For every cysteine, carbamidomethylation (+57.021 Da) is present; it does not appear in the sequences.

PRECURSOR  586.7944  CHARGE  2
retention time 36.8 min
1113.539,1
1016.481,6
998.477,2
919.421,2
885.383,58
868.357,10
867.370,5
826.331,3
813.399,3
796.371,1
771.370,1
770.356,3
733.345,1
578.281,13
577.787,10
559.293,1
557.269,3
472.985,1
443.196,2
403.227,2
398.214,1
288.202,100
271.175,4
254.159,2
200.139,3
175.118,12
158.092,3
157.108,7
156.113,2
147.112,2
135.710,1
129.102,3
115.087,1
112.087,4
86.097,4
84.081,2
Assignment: RPWSNEDLR
ID confidence: very strong, 99%
Modifications: none | Calculated monoisotopic mass: 1171.5734 Da | Precursor error: +0.7 ppm | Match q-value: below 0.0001 | Protein match: Glucose-6-phosphate 1-dehydrogenase (zwf, A0ABN3ZDJ3) | Residues: 51-59 | Precursor neutral mass: 1171.574 Da
Peaks accounted for: y1 = 175.12, y2 = 288.20, y3 = 403.23, y6 = 733.35, y7 = 919.42, y8 = 1016.48, b2 = 254.16, b6 = 770.36, b7 = 885.38, b7++ = 443.20, b8 = 998.48, y1-H2O = 157.11, y1-NH3 = 158.09, y2-NH3 = 271.18, b7-H2O = 867.37, b7-NH3 = 868.36, parent-H2O++ = 577.79, parent-NH3++ = 578.28, L/I immonium = 86.10, R-NH3 immonium = 112.09

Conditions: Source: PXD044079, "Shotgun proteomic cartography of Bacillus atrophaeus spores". Biological source: Bacillus atrophaeus ATCC 9372. The sample: strain: ATCC 9372; material: spores; extract: SDS-PAGE single band, trypsin digest. Enzyme: trypsin. Mass spectrometer: Q Exactive HF.